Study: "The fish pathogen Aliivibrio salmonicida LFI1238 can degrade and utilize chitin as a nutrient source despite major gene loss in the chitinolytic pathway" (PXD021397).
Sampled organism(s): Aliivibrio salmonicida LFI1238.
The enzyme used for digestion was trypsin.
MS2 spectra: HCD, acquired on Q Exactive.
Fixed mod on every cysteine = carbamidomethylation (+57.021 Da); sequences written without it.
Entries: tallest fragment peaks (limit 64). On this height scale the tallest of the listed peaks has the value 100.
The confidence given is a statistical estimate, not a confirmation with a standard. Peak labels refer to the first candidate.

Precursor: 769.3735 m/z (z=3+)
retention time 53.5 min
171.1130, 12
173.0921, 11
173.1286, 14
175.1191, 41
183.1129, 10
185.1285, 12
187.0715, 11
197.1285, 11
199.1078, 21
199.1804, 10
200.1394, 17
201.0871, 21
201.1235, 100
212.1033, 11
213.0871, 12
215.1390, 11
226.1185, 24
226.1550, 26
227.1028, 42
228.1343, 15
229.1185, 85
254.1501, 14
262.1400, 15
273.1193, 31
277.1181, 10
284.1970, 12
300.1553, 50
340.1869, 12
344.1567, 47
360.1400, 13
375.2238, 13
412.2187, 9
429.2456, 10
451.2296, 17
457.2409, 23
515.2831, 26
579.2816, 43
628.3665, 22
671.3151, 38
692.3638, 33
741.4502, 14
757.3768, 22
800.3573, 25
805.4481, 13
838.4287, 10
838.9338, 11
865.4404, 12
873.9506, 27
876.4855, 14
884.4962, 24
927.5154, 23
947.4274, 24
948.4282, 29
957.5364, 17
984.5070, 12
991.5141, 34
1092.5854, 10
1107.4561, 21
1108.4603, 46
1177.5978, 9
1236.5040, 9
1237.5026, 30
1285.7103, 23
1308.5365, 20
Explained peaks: y2 +DK (262.1400), y3 +L (375.2238), y5 +GM[Oxidation] (579.2816), y6 +L (692.3638), y7 +I (805.4481), y8 +A (876.4855), y9 +D (991.5141), b3 +SGQ (273.1193), b4 +A (344.1567), b5 +I (457.2409), y5-CH4SO (515.2831), y6-CH4SO (628.3665), y7-CH4SO (741.4502), y9-CH4SO (927.5154), y15-NH3++ (757.3768), a5 (429.2456), int(GGP) (212.1033), int(ILG) (284.1970), int(AID) (300.1553)
Best candidate: SGQAIDGM[Oxidation]GGPQSIDAILGM[Oxidation]LDK (90%)
PTMs: oxidation on M8 and oxidation on M20
Elemental formula: C95H160N26O36S2
Calculated monoisotopic mass: 2305.0930 Da
Share of listed intensity explained: 32%
Bonds covered: 10 of 22
Species: Aliivibrio salmonicida
Neutral mass: 2305.099 Da
Order not fixed by the main ion series: S1-Q3, D6-I14, G19-M20, D22-K23